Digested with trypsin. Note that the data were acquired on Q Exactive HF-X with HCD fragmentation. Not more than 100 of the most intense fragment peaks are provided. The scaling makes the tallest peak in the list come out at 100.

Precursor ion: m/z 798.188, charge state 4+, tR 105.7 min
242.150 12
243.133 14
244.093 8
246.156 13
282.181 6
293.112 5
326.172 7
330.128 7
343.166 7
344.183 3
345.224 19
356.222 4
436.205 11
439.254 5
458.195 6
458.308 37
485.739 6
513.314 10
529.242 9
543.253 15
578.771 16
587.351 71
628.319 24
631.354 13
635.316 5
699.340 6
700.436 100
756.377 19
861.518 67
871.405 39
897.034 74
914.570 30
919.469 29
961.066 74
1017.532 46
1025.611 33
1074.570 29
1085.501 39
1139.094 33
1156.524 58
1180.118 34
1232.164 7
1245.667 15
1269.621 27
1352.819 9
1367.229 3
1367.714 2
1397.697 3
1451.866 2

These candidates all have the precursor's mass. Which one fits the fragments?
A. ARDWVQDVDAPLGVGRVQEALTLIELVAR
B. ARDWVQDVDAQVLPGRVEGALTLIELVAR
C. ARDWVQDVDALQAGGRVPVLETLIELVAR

C, namely ARDWVQDVDALQAGGRVPVLETLIELVAR. b and y ions matched: 18 for A, 18 for B and 27 for C.

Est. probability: 0.99
Assignments: 246.156: y2 +AR, 345.224: y3 +V, 458.308: y4 +L, 587.351: y5 +E, 700.436: y6 +I, 914.570: y8 +TL, 1352.819: y12, 1451.866: y13 +V, 861.518: y16^2+ +GGR, 897.034: y17^2+ +A, 961.066: y18^2+ +Q, 628.319: b5, 756.377: b6 +Q, 871.405: b7 +D, 436.205: b7^2+, 485.739: b8^2+ +V, 1085.501: b9 +D, 543.253: b9^2+, 1156.524: b10 +A, 578.771: b10^2+, 1269.621: b11 +L, 635.316: b11^2+, 1397.697: b12 +Q, 699.340: b12^2+, 919.469: b17^2+, 1017.532: b19^2+ +PV, 1245.667: b23^2+, 1025.611: y9-H2O, 1180.118: b22-H2O^2+, 242.150: int. LQ, 243.133: int. LE, 244.093: int. QD, 326.172: int. LET-H2O, 330.128: int. DVD, 344.183: int. LET, 439.254: int. PVLE, 529.242: int. DWVQ